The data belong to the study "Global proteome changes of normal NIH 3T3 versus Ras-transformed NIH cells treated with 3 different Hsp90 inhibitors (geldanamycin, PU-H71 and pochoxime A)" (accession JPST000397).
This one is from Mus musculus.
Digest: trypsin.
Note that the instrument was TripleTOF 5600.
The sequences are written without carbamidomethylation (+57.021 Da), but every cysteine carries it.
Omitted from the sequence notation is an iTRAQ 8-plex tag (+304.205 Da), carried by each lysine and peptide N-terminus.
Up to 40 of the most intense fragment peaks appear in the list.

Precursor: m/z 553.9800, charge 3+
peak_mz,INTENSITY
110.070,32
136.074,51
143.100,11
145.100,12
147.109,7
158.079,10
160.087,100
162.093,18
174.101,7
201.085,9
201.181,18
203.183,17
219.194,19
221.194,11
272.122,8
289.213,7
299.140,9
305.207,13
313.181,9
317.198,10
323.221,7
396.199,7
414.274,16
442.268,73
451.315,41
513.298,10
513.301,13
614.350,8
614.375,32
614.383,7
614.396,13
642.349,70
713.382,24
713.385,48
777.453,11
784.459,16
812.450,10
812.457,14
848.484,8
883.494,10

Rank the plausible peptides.
HAEAVAYYK [0.99]

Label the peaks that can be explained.
110.070 is H immonium | 136.074 is Y immonium | 201.085 is AE internal | 272.122 is AEA internal | 414.274 is a1 | 442.268 is b1 | 451.315 is y1 | 513.301 is b2 | 614.350 is a3 | 614.383 is y2 | 642.349 is b3 | 713.385 is b4 | 777.453 is y3 | 784.459 is a5 | 812.457 is b5 | 848.484 is y4 | 883.494 is b6

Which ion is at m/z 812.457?
That peak, m/z 812.457, is b5: the first 5 residues (HAEAV), charge 1+.

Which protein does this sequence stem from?
Small glutamine-rich tetratricopeptide repeat-containing protein alpha (Sgta, Q8BJU0), residues 176 to 184.

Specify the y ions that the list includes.
y1, y2, y3 and y4.